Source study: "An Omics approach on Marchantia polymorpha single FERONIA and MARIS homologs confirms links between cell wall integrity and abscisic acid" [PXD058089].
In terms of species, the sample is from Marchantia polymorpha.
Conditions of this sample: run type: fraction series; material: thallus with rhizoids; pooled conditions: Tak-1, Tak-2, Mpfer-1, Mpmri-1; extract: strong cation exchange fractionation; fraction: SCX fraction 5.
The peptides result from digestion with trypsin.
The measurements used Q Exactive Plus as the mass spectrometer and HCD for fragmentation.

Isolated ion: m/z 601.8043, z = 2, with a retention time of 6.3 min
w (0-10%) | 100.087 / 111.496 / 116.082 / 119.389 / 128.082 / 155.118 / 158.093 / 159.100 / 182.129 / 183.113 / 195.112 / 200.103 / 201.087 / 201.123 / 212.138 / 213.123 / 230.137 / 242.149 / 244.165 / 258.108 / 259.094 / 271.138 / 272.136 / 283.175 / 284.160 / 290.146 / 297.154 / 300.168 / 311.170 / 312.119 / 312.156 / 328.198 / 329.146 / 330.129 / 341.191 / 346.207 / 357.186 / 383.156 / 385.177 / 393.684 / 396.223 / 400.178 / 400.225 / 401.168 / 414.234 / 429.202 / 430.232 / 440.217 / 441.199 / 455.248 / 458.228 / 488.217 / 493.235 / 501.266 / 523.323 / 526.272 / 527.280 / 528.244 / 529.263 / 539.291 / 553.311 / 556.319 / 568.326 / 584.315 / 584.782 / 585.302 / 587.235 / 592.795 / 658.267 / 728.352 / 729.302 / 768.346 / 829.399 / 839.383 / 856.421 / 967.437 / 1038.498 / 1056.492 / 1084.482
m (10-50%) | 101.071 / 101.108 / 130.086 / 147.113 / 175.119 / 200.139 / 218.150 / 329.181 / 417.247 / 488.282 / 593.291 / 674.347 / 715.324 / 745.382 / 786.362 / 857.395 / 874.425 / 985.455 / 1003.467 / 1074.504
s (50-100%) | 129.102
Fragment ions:
y1 147.113
y2 218.150
y3 346.207
y4 417.247
y5 488.282
y7 674.347
y8 745.382
y9 874.425
y10 1003.467
y11 1074.504
b2 200.139
b3 329.181
b4 458.228
b5 529.263
b7 715.324
b8 786.362
b8^2 393.684
b9 857.395
b9^2 429.202
b10 985.455
b10^2 493.235
b11 1056.492
y1-H2O 129.102
y1-NH3 130.086
y2-NH3 201.123
y3-H2O 328.198
y6-H2O 585.302
y8-NH3 728.352
y9-H2O 856.421
b2-H2O 182.129
b2-NH3 183.113
b3-H2O 311.170
b3-NH3 312.156
b4-H2O 440.217
b4-NH3 441.199
b8-H2O 768.346
b9-H2O 839.383
b10-H2O 967.437
a1 101.108
a4 430.232
a5 501.266
a9 829.399
p-H2O^2 592.795
p-NH3^2 593.291
int AQ 200.103
int AE 201.087
int AAD 258.108
int EE 259.094
int AAQ 271.138
int AEE-H2O 312.119
int AADA 329.146
int AEE 330.129
int AEEA 401.168
immonium Q 101.071
Match: KAEEAADAAQAK
Probability: 99%
Chemical formula: C49H83N15O20 | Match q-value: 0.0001 | Protein match: Uncharacterized protein (Mp_5g09040, A0AAF6BGG7)